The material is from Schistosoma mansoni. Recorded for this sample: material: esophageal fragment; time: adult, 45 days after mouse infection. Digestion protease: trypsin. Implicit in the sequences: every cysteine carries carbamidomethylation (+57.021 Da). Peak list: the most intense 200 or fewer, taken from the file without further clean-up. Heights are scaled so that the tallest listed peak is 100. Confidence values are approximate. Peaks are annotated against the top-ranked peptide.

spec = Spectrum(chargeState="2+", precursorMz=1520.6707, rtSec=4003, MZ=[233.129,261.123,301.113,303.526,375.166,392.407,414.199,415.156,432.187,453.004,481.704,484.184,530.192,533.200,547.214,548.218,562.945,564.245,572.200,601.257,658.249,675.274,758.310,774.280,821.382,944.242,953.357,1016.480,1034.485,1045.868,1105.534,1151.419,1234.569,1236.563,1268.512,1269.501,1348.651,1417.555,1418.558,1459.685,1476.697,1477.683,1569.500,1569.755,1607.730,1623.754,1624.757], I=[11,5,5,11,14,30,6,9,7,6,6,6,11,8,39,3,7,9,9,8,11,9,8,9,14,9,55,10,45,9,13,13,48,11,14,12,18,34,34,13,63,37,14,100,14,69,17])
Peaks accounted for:
m/z 1417.555: y12
m/z 821.382: b8
m/z 1034.485: b10
m/z 1105.534: b11
m/z 1234.569: b12
m/z 1476.697: b14
m/z 1623.754: b15
m/z 1016.480: b10-H2O
m/z 1459.685: b14-NH3
m/z 301.113: int. QGD
m/z 375.166: int. PYN
m/z 414.199: int. NVAE
m/z 415.156: int. QGDN
m/z 432.187: int. PYNG
m/z 547.214: int. PYNGD
m/z 675.274: int. PYNGDQ
m/z 548.218: int. PYNGD+i
m/z 1418.558: y12+i
m/z 1624.757: b15+i
Ranking:
1. KASFSQGDNVAELEFPYNGDQYDSEVM (0.60)
2. anything else (0.40)